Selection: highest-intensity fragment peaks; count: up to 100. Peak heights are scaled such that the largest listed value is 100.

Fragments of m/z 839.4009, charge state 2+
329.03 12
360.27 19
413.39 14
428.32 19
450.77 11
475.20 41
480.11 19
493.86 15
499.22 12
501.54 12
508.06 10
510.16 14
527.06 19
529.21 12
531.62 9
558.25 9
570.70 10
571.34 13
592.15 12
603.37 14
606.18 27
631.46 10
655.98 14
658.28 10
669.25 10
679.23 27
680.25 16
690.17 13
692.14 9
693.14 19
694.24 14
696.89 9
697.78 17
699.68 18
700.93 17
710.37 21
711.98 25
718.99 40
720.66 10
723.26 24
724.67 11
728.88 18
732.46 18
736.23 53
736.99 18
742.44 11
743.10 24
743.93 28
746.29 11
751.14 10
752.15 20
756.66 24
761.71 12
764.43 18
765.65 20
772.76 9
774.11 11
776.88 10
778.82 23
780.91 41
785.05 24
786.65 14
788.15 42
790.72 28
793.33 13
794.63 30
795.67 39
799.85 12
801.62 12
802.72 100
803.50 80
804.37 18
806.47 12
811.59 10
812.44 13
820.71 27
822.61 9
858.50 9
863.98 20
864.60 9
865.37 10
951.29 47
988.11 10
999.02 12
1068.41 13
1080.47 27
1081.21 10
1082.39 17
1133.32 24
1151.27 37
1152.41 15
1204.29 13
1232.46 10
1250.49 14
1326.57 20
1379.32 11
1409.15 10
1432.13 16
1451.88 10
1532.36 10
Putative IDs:
#1 AQVEVAESQGGFN[Deamidated]GGVK, good, 95%
Elemental formula: C71H112N20O27
Theoretical neutral mass: 1676.8006 Da
Mass error: -7.9 ppm
Intensity explained: 18%
Bonds covered: 8 of 16
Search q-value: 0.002
Taxon: Pseudomonas putida
Observed mass: 1676.787 Da
Annotation: 360.27: y4; 475.20: y5; 679.23: y7; 736.23: y8; 951.29: y10; 1080.47: y11; 1151.27: y12; 1250.49: y13; 527.06: b5; 510.16: b5-NH3; 710.37: b7-NH3; 499.22: a5; 1152.41: y12 iso1

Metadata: The material is from Pseudomonas putida KT2440. Sample conditions: strain: KT2440; material: PHA granules; medium: M63 nitrogen-limited minimal medium with 15 mM sodium octanoate; time: 24 hours; extract: glycerol gradient granule isolation. The digest was prepared with trypsin. Spectra were acquired by CID fragmentation; the instrument was LTQ Orbitrap Velos. MS2 resolution: low (0.5 m/z tolerance).